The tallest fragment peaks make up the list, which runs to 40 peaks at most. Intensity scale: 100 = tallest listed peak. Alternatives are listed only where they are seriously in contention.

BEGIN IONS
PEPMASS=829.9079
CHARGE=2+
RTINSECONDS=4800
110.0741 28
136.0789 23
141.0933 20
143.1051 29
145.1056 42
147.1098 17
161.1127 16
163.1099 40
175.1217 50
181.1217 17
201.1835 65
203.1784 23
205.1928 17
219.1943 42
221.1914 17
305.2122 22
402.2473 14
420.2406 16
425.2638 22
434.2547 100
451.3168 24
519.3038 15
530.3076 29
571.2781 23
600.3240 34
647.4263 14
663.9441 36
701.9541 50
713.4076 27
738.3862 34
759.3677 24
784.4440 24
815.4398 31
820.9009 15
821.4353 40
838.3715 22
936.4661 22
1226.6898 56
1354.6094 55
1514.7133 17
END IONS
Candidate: [+304.2054]-ESSDDISC[+45.9877]VVVR, 90%
Modified residues: an iTRAQ 8-plex tag on the N-terminus and methylthio (MMTS) blocking on C8
Theoretical neutral mass: 1657.7958 Da
Bond coverage: 3 of 11
Neutral mass: 1657.801 Da
Order not shown by the fragments: S2-D4, I6-R12
Peaks accounted for: y_7 (821.4353) | y_8 (936.4661) | b_1 (434.2547) | b_5 (838.3715) | p-H2O 2+ (820.9009) | cleaved tag (305.2122)

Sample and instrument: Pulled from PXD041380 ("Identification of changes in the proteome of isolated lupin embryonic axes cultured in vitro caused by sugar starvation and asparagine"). The study's record names Lupinus albus and Lupinus mutabilis. Conditions of this sample: material: embryonic axes; time: 96 h in vitro culture; medium: Heller medium. Proteins were cut into peptides with trypsin. What were the spectra measured on? Q Exactive.